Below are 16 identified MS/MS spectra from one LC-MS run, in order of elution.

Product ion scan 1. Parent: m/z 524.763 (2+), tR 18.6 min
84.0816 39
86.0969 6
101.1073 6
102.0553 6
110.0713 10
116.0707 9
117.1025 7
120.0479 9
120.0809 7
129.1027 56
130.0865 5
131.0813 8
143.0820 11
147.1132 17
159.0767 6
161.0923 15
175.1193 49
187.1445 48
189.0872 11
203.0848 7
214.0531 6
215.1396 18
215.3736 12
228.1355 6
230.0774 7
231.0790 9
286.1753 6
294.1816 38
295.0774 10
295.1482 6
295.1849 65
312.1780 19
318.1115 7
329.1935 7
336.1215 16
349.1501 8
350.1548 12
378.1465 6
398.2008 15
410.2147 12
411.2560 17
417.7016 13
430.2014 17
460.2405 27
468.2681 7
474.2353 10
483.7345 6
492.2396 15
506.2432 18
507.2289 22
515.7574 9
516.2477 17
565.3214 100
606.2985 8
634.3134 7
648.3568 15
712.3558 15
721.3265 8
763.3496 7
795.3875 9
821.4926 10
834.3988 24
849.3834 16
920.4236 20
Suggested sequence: KAQDYNGPR, good, 90%
Modified residues: none
Taxon: Ectocarpus siliculosus
Residues the ladder does not order: D4-N6, G7-P8
Annotated peaks:
84.0816  imm K-NH3
101.1073  a1
175.1193  y1
329.1935  y3
515.7574  prec-H2O 2+
516.2477  prec-NH3 2+
721.3265  y6
849.3834  y7
920.4236  y8

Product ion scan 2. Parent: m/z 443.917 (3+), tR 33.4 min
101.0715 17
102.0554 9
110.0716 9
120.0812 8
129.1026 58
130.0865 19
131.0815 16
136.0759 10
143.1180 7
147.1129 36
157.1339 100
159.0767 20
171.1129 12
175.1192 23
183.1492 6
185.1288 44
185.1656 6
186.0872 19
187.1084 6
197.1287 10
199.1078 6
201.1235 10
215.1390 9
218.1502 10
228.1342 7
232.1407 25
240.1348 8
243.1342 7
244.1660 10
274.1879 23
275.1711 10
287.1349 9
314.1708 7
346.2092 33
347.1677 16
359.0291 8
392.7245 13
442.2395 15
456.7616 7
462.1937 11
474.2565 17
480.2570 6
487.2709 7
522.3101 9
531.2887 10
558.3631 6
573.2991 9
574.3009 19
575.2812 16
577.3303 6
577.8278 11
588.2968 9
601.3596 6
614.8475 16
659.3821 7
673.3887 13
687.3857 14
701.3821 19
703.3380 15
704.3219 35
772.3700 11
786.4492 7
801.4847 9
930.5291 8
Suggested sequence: TGQIEKDIVAGAK, firm, 99%
Modified residues: none
Taxon: Ectocarpus siliculosus
Residues the ladder does not order: I8-V9
Annotated peaks:
101.0715  imm Q
102.0554  imm E
129.1026  y1-H2O
130.0865  y1-NH3
131.0815  a2
147.1129  y1
159.0767  b2
201.1235  y2-NH3
218.1502  y2
228.1342  VAG internal
275.1711  y3
287.1349  b3
346.2092  y4
456.7616  y9-H2O 2+
522.3101  y10 2+
558.3631  y6
577.3303  y11-H2O 2+
577.8278  y11-NH3 2+
614.8475  y12 2+
673.3887  y7
801.4847  y8
930.5291  y9

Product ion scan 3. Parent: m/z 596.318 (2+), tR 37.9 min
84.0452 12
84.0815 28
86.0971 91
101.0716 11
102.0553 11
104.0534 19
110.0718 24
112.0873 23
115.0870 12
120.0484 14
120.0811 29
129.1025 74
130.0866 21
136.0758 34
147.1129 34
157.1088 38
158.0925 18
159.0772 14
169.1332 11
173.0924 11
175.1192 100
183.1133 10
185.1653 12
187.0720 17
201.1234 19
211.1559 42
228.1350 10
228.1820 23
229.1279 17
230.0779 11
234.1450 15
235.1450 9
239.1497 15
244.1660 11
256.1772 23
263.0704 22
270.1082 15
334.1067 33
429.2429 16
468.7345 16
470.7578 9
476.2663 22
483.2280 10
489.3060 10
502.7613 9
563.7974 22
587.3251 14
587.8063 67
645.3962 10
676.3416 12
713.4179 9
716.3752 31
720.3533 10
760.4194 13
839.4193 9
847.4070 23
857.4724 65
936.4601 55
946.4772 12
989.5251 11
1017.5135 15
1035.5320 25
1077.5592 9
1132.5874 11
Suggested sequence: RVPYAEMVAR, firm, 99%
Modified residues: none
Taxon: Ectocarpus siliculosus
Residues the ladder does not order: none
Annotated peaks:
84.0452  imm E-H2O
102.0553  imm E
104.0534  imm M
112.0873  imm R-NH3
136.0758  imm Y
157.1088  y1-H2O
158.0925  y1-NH3
175.1192  y1
228.1820  a2
229.1279  y2-NH3
239.1497  b2-NH3
256.1772  b2
468.7345  y8 2+
476.2663  y4
587.3251  b5
587.8063  prec-NH3 2+
676.3416  y6
716.3752  b6
839.4193  y7
847.4070  b7
936.4601  y8
946.4772  b8
989.5251  a9
1017.5135  b9
1035.5320  y9

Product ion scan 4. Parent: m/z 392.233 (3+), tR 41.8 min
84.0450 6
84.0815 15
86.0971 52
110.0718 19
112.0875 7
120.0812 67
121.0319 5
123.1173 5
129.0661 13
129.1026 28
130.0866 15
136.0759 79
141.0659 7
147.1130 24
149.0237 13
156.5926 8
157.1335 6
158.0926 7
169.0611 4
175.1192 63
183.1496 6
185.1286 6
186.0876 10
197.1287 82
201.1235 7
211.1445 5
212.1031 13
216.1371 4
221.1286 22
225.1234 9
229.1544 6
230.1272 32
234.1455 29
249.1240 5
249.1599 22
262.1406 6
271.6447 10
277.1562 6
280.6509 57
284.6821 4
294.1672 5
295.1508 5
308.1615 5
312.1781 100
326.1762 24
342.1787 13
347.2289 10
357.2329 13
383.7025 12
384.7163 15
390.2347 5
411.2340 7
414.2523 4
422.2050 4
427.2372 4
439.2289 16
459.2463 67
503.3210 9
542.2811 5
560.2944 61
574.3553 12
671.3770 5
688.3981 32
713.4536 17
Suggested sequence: YLANPLIKDK, firm, 99%
Modified residues: none
Taxon: Ectocarpus siliculosus
Residues the ladder does not order: Y1-L2, P5-L6
Annotated peaks:
84.0815  imm K-NH3
86.0971  imm L/I
129.1026  y1-H2O
130.0866  y1-NH3
136.0759  imm Y
147.1130  y1
249.1599  a2
262.1406  y2
277.1562  b2
357.2329  y6 2+
390.2347  y3
414.2523  y7 2+
503.3210  y4
713.4536  y6

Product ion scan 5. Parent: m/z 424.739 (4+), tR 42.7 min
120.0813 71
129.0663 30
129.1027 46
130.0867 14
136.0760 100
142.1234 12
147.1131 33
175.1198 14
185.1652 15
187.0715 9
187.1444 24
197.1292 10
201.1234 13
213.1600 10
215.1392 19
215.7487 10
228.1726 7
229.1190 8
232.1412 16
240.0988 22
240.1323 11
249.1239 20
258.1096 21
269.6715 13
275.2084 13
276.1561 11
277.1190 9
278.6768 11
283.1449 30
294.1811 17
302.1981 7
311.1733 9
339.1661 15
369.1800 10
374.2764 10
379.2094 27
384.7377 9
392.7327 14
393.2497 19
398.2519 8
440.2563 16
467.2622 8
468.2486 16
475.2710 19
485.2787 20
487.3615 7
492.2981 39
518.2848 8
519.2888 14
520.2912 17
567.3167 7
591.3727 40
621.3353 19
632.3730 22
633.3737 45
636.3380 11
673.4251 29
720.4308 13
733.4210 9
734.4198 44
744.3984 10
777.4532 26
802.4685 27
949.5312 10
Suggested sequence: QKEVVYFEGEIVKK, firm, 99%
Modified residues: none
Taxon: Ectocarpus siliculosus
Residues the ladder does not order: Q1-Y6, G9-E10
Annotated peaks:
120.0813  imm F
129.1027  y1-H2O
130.0867  y1-NH3
136.0760  imm Y
147.1131  y1
240.1323  b2-NH3
275.2084  y2
369.1800  b3-NH3
374.2764  y3
392.7327  y7-H2O 2+
467.2622  b4-H2O
468.2486  b4-NH3
475.2710  y8 2+
487.3615  y4
567.3167  b5-NH3
673.4251  y6
802.4685  y7
949.5312  y8

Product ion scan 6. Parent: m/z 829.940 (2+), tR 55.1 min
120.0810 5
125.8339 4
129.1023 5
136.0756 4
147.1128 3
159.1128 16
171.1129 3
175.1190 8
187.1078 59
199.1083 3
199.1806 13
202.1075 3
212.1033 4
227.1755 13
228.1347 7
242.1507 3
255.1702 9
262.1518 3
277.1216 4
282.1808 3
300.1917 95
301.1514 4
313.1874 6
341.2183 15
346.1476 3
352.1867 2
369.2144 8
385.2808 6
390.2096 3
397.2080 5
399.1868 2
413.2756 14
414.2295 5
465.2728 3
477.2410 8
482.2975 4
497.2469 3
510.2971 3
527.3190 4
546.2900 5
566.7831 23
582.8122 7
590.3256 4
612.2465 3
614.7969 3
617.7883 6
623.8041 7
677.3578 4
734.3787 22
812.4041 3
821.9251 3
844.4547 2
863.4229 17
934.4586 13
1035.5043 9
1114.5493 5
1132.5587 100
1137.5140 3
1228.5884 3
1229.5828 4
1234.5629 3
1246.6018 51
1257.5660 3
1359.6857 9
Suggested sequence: SVLINPTAEGSLSQSR, firm, 99%
Modified residues: none
Taxon: Ectocarpus siliculosus
Residues the ladder does not order: S1-V2
Annotated peaks:
159.1128  a2
171.1129  PT-CO internal
175.1190  y1
187.1078  b2
199.1083  PT internal
199.1806  LI-CO internal
212.1033  NP internal
227.1755  LI internal
228.1347  IN internal
262.1518  y2
282.1808  b3-H2O
300.1917  b3
341.2183  LIN internal
385.2808  a4
390.2096  y3
399.1868  PTAE internal
413.2756  b4
477.2410  y4
510.2971  b5-NH3
527.3190  b5
566.7831  y11 2+
590.3256  y5
614.7969  y12-H2O 2+
623.8041  y12 2+
677.3578  y6
734.3787  y7
863.4229  y8
934.4586  y9
1035.5043  y10
1114.5493  y11-H2O
1132.5587  y11
1228.5884  y12-H2O
1229.5828  y12-NH3
1246.6018  y12
1359.6857  y13

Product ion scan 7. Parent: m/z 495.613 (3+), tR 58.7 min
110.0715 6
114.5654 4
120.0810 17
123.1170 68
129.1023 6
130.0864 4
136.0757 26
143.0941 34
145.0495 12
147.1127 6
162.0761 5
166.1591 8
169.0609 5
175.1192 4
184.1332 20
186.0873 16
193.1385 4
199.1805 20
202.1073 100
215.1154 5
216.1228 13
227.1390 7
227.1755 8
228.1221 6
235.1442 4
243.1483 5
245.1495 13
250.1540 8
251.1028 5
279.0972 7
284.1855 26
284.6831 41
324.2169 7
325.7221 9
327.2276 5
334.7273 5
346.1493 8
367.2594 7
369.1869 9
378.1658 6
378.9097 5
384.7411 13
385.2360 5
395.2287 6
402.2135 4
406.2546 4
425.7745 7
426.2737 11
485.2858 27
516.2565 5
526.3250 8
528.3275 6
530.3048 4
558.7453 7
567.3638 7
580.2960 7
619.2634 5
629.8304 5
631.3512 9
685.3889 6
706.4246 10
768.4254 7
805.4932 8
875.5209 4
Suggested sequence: LLVYDLHTLQNR, good, 90%
Modified residues: none
Taxon: Ectocarpus siliculosus
Residues the ladder does not order: Y4-H7, L9-N11
Annotated peaks:
110.0715  imm H
136.0757  imm Y
175.1192  y1
199.1805  a2
227.1755  b2
530.3048  y4
580.2960  y9 2+
629.8304  y10 2+
631.3512  y5

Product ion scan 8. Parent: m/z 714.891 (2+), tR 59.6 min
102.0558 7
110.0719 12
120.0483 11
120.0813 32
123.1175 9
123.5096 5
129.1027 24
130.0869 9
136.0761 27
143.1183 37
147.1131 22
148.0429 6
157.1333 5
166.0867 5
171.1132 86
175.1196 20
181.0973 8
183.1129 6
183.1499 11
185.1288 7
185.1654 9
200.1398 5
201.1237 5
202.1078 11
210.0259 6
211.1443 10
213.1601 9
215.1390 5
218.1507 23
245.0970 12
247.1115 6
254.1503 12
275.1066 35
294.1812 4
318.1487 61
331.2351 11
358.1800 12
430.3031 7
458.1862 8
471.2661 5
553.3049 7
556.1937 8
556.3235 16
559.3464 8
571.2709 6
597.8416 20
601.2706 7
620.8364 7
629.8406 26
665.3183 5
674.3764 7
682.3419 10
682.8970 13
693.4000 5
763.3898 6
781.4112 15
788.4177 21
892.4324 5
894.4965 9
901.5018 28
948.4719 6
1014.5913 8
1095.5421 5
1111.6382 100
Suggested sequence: AVM[+15.9949]PLLNDEVIAK, firm, 99%
Modified residues: oxidation on M3
Taxon: Ectocarpus siliculosus
Residues the ladder does not order: A1-V2
Annotated peaks:
102.0558  imm E
129.1027  y1-H2O
130.0869  y1-NH3
143.1183  a2
147.1131  y1
157.1333  IA-CO internal
171.1132  b2
183.1499  PL-CO internal
185.1288  IA internal
185.1654  VI-CO internal
200.1398  y2-H2O
201.1237  y2-NH3
211.1443  PL internal
213.1601  VI internal
218.1507  y2
245.0970  M[+15.9949]P internal
247.1115  VM[+15.9949] internal
254.1503  b3-CH4SO
318.1487  b3
331.2351  y3
358.1800  M[+15.9949]PL internal
430.3031  y4
458.1862  NDEV internal
471.2661  M[+15.9949]PLL internal
556.3235  y10 2+
559.3464  y5
597.8416  y11-CH4SO 2+
620.8364  y11-H2O 2+
629.8406  y11 2+
674.3764  y6
682.3419  PLLNDE internal
682.8970  prec-CH4SO 2+
788.4177  y7
901.5018  y8
1014.5913  y9
1111.6382  y10

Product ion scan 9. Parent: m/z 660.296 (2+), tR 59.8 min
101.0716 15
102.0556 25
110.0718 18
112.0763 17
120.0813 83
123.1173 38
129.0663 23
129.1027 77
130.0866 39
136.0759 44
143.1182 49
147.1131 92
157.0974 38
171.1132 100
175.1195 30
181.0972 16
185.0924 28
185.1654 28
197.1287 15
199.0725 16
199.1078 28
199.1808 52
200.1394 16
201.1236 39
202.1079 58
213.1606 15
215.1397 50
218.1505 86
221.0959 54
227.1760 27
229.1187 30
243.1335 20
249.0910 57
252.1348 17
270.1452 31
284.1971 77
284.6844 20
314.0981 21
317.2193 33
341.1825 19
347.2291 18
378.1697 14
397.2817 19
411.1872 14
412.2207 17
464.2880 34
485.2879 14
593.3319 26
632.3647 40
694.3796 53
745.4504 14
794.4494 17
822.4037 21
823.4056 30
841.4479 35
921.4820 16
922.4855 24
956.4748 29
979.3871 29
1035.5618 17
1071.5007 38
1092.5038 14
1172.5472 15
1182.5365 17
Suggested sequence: M[+15.9949]TDDFTEFVAK, firm, 99%
Modified residues: oxidation on M1
Taxon: Ectocarpus siliculosus
Residues the ladder does not order: none
Annotated peaks:
102.0556  imm E
120.0813  imm F
129.1027  y1-H2O
130.0866  y1-NH3
147.1131  y1
185.0924  b2-CH4SO
200.1394  y2-H2O
201.1236  y2-NH3
218.1505  y2
221.0959  a2
249.0910  b2
317.2193  y3
378.1697  FTE internal
412.2207  y7-H2O 2+
464.2880  y4
593.3319  y5
694.3796  y6
841.4479  y7
956.4748  y8
1071.5007  y9
1172.5472  y10

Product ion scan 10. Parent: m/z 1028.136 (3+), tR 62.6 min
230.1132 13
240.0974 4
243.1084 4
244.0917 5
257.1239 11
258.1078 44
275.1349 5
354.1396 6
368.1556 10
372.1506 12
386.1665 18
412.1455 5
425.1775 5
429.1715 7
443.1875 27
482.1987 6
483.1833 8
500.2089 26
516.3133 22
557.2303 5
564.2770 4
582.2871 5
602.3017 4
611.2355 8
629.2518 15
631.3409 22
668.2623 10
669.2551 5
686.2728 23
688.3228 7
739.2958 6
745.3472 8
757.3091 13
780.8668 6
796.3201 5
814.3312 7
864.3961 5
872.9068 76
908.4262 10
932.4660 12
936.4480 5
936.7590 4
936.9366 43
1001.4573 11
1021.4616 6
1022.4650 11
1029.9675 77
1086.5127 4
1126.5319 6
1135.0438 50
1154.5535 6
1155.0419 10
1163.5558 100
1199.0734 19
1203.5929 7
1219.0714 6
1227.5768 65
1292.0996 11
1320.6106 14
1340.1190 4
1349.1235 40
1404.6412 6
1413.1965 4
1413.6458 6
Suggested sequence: [+42.0106]-SGAQGGEGAGPIGEGAPSANGDRDSVDDVIER, firm, 99%
Modified residues: acetylation on the N-terminus
Taxon: Ectocarpus siliculosus
Residues the ladder does not order: S1-A3, P17-S18, G21-D22, R23-D24, S25-D27, V29-R32
Annotated peaks:
230.1132  a3
240.0974  b3-H2O
243.1084  QGG internal
244.0917  GGE internal
257.1239  GAQ internal
258.1078  b3
368.1556  b4-H2O
372.1506  QGGE internal
386.1665  b4
425.1775  b5-H2O
443.1875  b5
482.1987  b6-H2O
483.1833  b6-NH3
500.2089  b6
516.3133  y4
602.3017  y10 2+
611.2355  b7-H2O
629.2518  b7
631.3409  y5
668.2623  b8-H2O
686.2728  b8
688.3228  y12 2+
739.2958  b9-H2O
745.3472  y13 2+
757.3091  b9
780.8668  y14 2+
796.3201  b10-H2O
814.3312  b10
864.3961  y16-NH3 2+
872.9068  y16 2+
908.4262  y17 2+
932.4660  y8
936.9366  y18 2+
1001.4573  y19 2+
1021.4616  y20-NH3 2+
1022.4650  prec-NH3 3+
1029.9675  y20 2+
1086.5127  y21 2+
1126.5319  y22-NH3 2+
1135.0438  y22 2+
1155.0419  y23-NH3 2+
1163.5558  y23 2+
1199.0734  y24 2+
1203.5929  y10
1219.0714  y25-NH3 2+
1227.5768  y25 2+
1292.0996  y26 2+
1320.6106  y27 2+
1340.1190  y28-H2O 2+
1349.1235  y28 2+
1404.6412  y29-NH3 2+

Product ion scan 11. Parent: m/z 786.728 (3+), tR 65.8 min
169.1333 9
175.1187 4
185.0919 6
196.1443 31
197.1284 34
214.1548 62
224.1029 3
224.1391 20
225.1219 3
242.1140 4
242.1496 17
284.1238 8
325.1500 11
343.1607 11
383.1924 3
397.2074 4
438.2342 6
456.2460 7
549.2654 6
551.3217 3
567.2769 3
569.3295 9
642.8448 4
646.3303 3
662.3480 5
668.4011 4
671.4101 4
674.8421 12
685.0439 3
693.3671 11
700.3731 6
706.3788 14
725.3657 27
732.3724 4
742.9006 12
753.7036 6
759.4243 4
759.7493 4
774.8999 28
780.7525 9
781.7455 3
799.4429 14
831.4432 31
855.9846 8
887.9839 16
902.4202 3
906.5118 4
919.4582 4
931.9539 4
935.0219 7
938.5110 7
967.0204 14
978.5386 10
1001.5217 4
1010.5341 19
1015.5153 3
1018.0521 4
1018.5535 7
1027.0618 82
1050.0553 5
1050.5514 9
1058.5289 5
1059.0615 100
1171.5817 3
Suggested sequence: VPGEIYQDVSVLDAHNVM[+15.9949]VEK, good, 90%
Modified residues: oxidation on M18
Taxon: Ectocarpus siliculosus
Residues the ladder does not order: G3-E4, Y6-D8, V9-V11, L12-K21
Annotated peaks:
169.1333  a2
197.1284  b2
383.1924  b4
753.7036  y20 3+
902.4202  b8
931.9539  y16 2+
1171.5817  y10

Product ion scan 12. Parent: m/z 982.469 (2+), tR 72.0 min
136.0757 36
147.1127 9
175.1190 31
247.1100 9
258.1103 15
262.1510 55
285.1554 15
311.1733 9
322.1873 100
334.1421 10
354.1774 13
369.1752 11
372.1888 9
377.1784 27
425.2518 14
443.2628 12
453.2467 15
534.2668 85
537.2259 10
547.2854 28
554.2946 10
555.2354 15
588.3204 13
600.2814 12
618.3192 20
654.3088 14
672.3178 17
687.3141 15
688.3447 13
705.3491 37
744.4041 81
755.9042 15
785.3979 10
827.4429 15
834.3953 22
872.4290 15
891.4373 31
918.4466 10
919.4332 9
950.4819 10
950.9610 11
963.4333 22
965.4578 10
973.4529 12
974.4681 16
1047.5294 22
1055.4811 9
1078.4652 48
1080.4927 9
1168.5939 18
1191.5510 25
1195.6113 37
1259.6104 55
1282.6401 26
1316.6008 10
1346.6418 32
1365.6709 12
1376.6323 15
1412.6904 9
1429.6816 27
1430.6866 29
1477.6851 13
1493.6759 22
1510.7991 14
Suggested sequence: GGLGSVM[+15.9949]SPDGVM[+15.9949]PLPDFR, firm, 99%
Modified residues: oxidation on M7 and oxidation on M13
Taxon: Ectocarpus siliculosus
Residues the ladder does not order: G1-G4, P9-D10, G11-V12, P14-L15, P16-D17
Annotated peaks:
175.1190  y1
247.1100  VM[+15.9949] internal
285.1554  b4
322.1873  y2
334.1421  SVM[+15.9949] internal
354.1774  b5-H2O
369.1752  PDGV internal
372.1888  b5
453.2467  b6-H2O
534.2668  y4
554.2946  b7-CH4SO
600.2814  b7-H2O
687.3141  b8-H2O
744.4041  y6
827.4429  y7-CH4SO
891.4373  y7
973.4529  prec-H2O 2+
1047.5294  y9
1055.4811  b12-H2O
1195.6113  y11-CH4SO
1259.6104  y11
1282.6401  y12-CH4SO
1346.6418  y12
1429.6816  y13-CH4SO
1430.6866  y13-CH4SO iso1
1493.6759  y13

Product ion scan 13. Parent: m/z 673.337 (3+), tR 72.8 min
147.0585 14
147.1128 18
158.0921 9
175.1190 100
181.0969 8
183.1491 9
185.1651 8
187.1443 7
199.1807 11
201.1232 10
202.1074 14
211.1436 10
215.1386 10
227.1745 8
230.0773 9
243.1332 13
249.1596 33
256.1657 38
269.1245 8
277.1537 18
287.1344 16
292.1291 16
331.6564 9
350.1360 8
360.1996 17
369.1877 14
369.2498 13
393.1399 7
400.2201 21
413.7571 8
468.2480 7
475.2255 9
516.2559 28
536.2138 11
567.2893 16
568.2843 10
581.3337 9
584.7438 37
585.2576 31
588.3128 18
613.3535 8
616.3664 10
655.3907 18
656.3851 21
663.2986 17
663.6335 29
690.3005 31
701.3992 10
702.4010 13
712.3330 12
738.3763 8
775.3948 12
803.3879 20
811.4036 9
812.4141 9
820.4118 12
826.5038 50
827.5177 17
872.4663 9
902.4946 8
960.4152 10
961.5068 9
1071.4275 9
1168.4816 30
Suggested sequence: YLYQYGEQM[+15.9949]PLEQLVK, good, 90%
Modified residues: oxidation on M9
Taxon: Ectocarpus siliculosus
Residues the ladder does not order: Y1-L2, Y3-Q4, Y5-M9, P10-L11, E12-V15
Annotated peaks:
147.1128  y1
249.1596  a2
277.1537  b2
413.7571  y7 2+
568.2843  b4
616.3664  y5
826.5038  y7

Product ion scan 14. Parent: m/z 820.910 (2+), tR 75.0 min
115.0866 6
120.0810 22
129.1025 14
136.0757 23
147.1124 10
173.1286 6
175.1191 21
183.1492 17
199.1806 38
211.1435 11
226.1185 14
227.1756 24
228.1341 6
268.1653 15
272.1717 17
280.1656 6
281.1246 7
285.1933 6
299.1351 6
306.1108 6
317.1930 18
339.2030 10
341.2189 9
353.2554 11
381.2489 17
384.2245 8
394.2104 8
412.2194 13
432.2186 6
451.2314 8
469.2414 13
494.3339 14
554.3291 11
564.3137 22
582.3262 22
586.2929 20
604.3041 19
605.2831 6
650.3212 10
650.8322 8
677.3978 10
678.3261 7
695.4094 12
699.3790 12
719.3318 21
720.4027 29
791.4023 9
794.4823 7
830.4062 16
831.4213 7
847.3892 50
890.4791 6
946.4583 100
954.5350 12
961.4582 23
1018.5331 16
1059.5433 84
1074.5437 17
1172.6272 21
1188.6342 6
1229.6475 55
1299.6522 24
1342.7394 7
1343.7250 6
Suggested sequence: GTM[+15.9949]FGIGAVLGGM[+15.9949]IER, good, 90%
Modified residues: oxidation on M3 and oxidation on M13
Taxon: Ectocarpus siliculosus
Residues the ladder does not order: G1-M3, G5-I6, G7-A8, G11-E15
Annotated peaks:
120.0810  imm F
175.1191  y1
306.1108  b3
605.2831  b6-H2O
678.3261  y6
791.4023  y7
890.4791  y8
954.5350  y10-CH4SO
1018.5331  y10
1059.5433  b12-H2O
1188.6342  y12
Probable co-eluting peptide: LINPQLMMLGQEPR, charge 2, m/z 820.44; its peaks: b2 227.1756, y2 272.1717, b3 341.2189, y5 586.2929, y6 699.3790, y8 961.4582, y9 1074.5437, y11 1299.6522

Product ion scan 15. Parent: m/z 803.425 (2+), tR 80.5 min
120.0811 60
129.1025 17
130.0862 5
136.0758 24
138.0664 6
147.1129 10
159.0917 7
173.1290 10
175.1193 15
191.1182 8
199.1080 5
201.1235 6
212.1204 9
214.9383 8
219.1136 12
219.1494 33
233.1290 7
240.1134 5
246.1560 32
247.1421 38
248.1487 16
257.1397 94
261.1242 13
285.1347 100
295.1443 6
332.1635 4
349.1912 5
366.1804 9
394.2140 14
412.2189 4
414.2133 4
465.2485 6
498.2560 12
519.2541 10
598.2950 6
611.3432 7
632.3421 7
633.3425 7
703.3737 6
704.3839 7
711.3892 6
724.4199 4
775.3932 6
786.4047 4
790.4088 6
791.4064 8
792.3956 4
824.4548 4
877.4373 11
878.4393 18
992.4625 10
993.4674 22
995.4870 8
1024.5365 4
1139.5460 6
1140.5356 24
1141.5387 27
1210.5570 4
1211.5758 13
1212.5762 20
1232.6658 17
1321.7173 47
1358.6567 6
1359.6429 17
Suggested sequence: HFPSLNWLISYTK, firm, 99%
Modified residues: none
Taxon: Ectocarpus siliculosus
Residues the ladder does not order: H1-F2, P3-W7, S10-T12
Annotated peaks:
120.0811  imm F
129.1025  y1-H2O
130.0862  y1-NH3
136.0758  imm Y
147.1129  y1
159.0917  imm W
257.1397  a2
285.1347  b2
332.1635  FPS internal
412.2189  PSLN internal
414.2133  LNW internal
498.2560  y4
598.2950  PSLNW internal
611.3432  y5
724.4199  y6
1321.7173  y11

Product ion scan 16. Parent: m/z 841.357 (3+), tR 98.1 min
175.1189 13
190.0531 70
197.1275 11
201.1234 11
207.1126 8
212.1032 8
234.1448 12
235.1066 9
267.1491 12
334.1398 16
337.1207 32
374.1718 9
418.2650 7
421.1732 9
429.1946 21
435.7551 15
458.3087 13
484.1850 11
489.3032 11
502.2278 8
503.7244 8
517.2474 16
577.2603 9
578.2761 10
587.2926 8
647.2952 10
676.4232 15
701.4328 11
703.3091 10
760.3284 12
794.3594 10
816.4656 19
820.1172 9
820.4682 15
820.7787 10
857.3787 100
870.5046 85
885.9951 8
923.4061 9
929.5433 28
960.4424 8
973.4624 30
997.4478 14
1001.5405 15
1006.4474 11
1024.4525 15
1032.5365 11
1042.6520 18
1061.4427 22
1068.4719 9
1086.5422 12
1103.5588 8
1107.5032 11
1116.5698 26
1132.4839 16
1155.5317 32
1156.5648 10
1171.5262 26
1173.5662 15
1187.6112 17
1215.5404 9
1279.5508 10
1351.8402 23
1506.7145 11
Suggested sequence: [+42.0106]-M[+15.9949]FFGGGSPFEQFAGM[+15.9949]PGGEGGGGGGR, good, 90%
Modified residues: acetylation on the N-terminus, oxidation on M1 and oxidation on M15
Taxon: Ectocarpus siliculosus
Residues the ladder does not order: G4-Q11, G14-M15, G18-E19
Annotated peaks:
175.1189  y1
190.0531  b1
212.1032  PGG internal
337.1207  b2
374.1718  PFE internal
429.1946  y11 2+
484.1850  b3
502.2278  PFEQ internal
517.2474  y7
703.3091  y9
760.3284  y10
857.3787  y11
997.4478  y13-CH4SO
1061.4427  y13
1132.4839  y14
1215.5404  y15-CH4SO
1279.5508  y15

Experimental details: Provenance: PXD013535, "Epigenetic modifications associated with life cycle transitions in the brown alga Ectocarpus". The sample derives from Ectocarpus siliculosus. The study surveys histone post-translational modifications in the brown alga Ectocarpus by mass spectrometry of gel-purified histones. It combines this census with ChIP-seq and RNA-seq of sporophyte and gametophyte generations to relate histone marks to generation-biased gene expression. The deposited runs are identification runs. Sample details: strain: Ec32; material: histones from isolated nuclei; extract: acid-extracted histones, SDS-PAGE gel band, protease digest. The protease here was trypsin. Mass spectrometer: Q Exactive HF-X. Fragmentation method: HCD.